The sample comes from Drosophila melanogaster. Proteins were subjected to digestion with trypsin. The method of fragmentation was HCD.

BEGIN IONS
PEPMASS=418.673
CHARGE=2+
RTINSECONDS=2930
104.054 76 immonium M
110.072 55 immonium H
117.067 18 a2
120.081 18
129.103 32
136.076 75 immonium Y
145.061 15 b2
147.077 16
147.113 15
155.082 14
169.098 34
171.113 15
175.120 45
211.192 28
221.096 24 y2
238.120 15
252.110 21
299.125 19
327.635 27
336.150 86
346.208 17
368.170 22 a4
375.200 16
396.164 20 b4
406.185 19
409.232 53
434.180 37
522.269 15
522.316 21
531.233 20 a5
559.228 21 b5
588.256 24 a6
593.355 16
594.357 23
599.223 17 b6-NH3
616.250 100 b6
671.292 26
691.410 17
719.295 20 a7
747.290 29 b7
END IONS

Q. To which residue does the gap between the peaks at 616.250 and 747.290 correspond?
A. The difference is 131.040, which corresponds to methionine (M), residue mass 131.040.

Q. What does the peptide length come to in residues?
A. The peptide has 8 residues.

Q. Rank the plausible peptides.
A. GSNHYGMA
Confidence: 95%